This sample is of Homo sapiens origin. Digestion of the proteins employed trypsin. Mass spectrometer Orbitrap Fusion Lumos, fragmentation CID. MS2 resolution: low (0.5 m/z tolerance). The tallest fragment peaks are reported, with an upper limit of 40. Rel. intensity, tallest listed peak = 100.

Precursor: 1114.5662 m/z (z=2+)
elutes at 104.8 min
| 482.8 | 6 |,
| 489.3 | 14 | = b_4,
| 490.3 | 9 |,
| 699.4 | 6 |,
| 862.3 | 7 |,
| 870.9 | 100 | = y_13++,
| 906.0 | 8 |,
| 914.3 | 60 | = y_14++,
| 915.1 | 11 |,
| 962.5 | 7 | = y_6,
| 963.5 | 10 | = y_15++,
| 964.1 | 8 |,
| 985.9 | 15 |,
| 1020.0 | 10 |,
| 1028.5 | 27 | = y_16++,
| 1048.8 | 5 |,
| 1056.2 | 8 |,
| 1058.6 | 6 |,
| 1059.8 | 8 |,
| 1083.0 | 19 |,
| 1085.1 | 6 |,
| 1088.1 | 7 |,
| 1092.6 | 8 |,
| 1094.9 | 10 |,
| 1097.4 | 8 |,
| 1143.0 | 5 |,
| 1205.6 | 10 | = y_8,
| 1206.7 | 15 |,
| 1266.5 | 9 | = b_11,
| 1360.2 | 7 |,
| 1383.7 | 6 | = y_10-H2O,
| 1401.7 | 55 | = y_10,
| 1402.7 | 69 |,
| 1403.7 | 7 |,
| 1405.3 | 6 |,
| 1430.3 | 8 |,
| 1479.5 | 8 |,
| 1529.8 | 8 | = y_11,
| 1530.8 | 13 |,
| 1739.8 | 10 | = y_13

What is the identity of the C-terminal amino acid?
It is lysine (K).

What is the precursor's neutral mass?
The expression (m/z − 1.00728) × 2 evaluates to 2227.118 Da.

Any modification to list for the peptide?
Yes, list acetylation on the N-terminus and a TMT 6/10/11-plex tag on K17.

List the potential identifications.
[Acetyl]-MEVSPLQPVNENMQVNK[TMT6plex]
Certainty: 99%

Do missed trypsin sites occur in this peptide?
None present.

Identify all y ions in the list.
y6, y8, y10, y11, y13, y14, y15 and y16.